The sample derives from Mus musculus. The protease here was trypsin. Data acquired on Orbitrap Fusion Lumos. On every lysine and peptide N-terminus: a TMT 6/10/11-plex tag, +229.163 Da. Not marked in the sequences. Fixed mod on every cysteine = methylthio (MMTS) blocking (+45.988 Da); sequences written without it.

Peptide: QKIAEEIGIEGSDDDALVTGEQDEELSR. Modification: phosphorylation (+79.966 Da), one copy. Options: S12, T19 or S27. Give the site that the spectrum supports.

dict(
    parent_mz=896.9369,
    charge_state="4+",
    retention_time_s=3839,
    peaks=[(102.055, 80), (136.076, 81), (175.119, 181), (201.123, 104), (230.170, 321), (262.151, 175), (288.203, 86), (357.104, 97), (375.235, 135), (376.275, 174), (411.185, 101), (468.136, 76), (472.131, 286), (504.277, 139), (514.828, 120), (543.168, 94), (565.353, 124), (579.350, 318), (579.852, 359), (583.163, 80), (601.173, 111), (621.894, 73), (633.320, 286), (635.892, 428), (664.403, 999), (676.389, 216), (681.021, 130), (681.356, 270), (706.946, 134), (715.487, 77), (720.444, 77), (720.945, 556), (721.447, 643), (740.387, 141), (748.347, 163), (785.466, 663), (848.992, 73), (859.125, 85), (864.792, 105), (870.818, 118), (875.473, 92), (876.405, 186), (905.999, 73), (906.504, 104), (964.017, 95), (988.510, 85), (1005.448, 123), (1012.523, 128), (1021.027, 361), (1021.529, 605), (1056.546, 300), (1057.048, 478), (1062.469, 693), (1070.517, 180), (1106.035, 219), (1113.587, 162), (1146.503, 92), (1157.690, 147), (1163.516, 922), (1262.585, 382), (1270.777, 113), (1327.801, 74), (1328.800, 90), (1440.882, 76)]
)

Compatible with y10 at 1163.516 and y11 at 1262.585: S12. Not compatible: T19. There is a fit between y9 at 1062.469, y10 at 1163.516 and y11 at 1262.585 and S12, and none between y9 at 1062.469, y10 at 1163.516 and y11 at 1262.585 and S27. The modified site is S12, giving QKIAEEIGIEGS(ph)DDDALVTGEQDEELSR.

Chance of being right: 99%
Explained peaks: {"b8^2": 664.403, "y10": 1163.516, "y9": 1062.469, "b10^2": 785.466, "b9^2 M+1": 721.447, "b15-H3PO4^2 M+1": 1021.529, "b9^2": 720.945, "b16-H3PO4^2 M+1": 1057.048, "b7^2": 635.892, "y11": 1262.585, "b15-H3PO4^2": 1021.027, "b6^2 M+1": 579.852, "cleaved tag": 230.170, "b6^2": 579.350, "b16-H3PO4^2": 1056.546, "y5": 633.320, "y7": 876.405, "y1": 175.119, "y2": 262.151, "y6": 748.347, "b6": 1157.690, "y4": 504.277, "y3": 375.235, "y8": 1005.448, "b5^2": 514.828, "b7": 1270.777, "int(VT)": 201.123, "b13-H3PO4^2 M+1": 906.504, "b8 M+1": 1328.800, "imm. E": 102.055, "b2": 715.487, "b9": 1440.882, "b8": 1327.801, "b13-H3PO4^2": 905.999}